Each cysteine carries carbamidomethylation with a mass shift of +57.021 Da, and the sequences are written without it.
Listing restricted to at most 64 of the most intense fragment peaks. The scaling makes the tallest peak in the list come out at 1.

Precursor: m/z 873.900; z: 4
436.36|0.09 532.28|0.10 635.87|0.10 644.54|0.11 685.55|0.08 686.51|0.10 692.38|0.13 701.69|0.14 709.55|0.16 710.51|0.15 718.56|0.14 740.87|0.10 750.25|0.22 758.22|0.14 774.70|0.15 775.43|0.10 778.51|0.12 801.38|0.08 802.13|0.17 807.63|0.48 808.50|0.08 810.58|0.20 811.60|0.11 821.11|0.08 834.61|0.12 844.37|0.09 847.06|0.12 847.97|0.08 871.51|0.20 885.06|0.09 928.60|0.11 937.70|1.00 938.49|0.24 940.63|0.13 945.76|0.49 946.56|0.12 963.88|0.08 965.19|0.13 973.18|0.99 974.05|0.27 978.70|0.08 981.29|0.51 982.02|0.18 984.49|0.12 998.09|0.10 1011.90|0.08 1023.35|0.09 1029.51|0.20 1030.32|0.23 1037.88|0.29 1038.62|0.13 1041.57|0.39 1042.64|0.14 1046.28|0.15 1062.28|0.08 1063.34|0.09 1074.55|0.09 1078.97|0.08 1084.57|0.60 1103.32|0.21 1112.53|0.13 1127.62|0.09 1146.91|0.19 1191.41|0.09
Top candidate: LEDAEKEEEQSM[+15.9949]LAMEDEGTVQLPLEGHYR
Probability correct: 85%
Close rivals: LEDAEKEEEQSMLAM[+15.9949]EDEGTVQLPLEGHYR 15%
PTMs: oxidation on M12; Formula: C146H230N38O57S2; Matched intensity: 39%; Bond coverage: 12 of 29; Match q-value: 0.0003; Neutral mass: 3491.571 Da; Residues whose order the peaks leave open: L1-E2, D3-S11, M15-E16, G19-V21, P24-E26, G27-R30
Assigned peaks, taking the likeliest candidate:
436.36|0.09 [unknown] 532.28|0.10 [y4] 635.87|0.10 [unknown] 644.54|0.11 [unknown] 685.55|0.08 [y12++] 686.51|0.10 [unknown] 692.38|0.13 [unknown] 701.69|0.14 [unknown] 709.55|0.16 [unknown] 710.51|0.15 [unknown] 718.56|0.14 [b12++] 740.87|0.10 [unknown] 750.25|0.22 [unknown] 758.22|0.14 [unknown] 774.70|0.15 [unknown] 775.43|0.10 [unknown] 778.51|0.12 [unknown] 801.38|0.08 [unknown] 802.13|0.17 [unknown] 807.63|0.48 [y21+++ or y14++] 808.50|0.08 [unknown] 810.58|0.20 [b14++] 811.60|0.11 [unknown] 821.11|0.08 [unknown] 834.61|0.12 [unknown] 844.37|0.09 [unknown] 847.06|0.12 [unknown] 847.97|0.08 [unknown] 871.51|0.20 [y7] 885.06|0.09 [unknown] 928.60|0.11 [unknown] 937.70|1.00 [y16++] 938.49|0.24 [unknown] 940.63|0.13 [b16++] 945.76|0.49 [unknown] 946.56|0.12 [unknown] 963.88|0.08 [unknown] 965.19|0.13 [unknown] 973.18|0.99 [y17++] 974.05|0.27 [unknown] 978.70|0.08 [unknown] 981.29|0.51 [unknown] 982.02|0.18 [unknown] 984.49|0.12 [y8] 998.09|0.10 [b17++] 1011.90|0.08 [unknown] 1023.35|0.09 [unknown] 1029.51|0.20 [y18++] 1030.32|0.23 [unknown] 1037.88|0.29 [unknown] 1038.62|0.13 [unknown] 1041.57|0.39 [unknown] 1042.64|0.14 [unknown] 1046.28|0.15 [unknown] 1062.28|0.08 [unknown] 1063.34|0.09 [unknown] 1074.55|0.09 [unknown] 1078.97|0.08 [unknown] 1084.57|0.60 [y28+++] 1103.32|0.21 [y19++] 1112.53|0.13 [y9] 1127.62|0.09 [unknown] 1146.91|0.19 [unknown] 1191.41|0.09 [unknown]

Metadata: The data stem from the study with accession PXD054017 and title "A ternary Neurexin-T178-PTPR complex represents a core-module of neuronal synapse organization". The study covers Mus musculus and Rattus norvegicus. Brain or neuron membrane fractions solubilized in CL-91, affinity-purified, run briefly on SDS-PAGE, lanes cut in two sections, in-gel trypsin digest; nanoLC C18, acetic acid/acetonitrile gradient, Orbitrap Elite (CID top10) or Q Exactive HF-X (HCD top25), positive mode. Peptides were produced with trypsin as the protease. MS2 fragmentation method: CID. Fragment tolerance: 0.5 m/z.